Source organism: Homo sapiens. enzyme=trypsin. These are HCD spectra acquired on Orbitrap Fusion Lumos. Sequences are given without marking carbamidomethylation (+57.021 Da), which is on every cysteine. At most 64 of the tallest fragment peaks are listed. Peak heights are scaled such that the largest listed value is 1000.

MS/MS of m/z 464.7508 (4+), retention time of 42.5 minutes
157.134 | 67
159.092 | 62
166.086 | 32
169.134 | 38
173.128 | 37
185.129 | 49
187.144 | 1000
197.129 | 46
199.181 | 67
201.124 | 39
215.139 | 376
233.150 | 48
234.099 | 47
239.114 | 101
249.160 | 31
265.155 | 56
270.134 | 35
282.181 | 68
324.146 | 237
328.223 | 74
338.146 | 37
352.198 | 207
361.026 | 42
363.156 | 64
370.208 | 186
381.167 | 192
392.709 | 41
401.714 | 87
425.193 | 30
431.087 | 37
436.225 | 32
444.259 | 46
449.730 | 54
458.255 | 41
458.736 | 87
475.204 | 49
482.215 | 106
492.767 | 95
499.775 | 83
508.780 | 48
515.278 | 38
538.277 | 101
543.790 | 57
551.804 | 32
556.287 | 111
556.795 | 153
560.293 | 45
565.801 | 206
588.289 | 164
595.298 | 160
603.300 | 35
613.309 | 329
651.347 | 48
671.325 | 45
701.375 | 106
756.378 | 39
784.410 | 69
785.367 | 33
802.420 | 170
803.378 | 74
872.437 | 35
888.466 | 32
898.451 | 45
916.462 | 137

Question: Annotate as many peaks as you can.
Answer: {"157.134": "LA-28 internal", "159.092": "W immonium", "185.129": "LA internal", "187.144": "a2", "197.129": "b2-18", "215.139": "b2", "233.150": "y2", "239.114": "HT internal", "324.146": "WH internal", "328.223": "b3", "338.146": "AEH internal", "352.198": "y3-18", "370.208": "y3", "381.167": "GWH internal", "392.709": "b7-18^2", "401.714": "b7^2", "425.193": "WHT internal", "458.255": "b8^2", "475.204": "AEHH internal", "482.215": "GWHT internal", "499.775": "b9-18^2", "508.780": "b9^2", "538.277": "y4-18", "556.287": "y4", "556.795": "b10-18^2", "565.801": "b10^2", "595.298": "y5-18", "613.309": "y5", "756.378": "y13-17^2", "784.410": "b7-18", "802.420": "b7"}

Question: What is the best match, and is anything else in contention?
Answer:
* TLLAEHHITNLGWHTL [very high]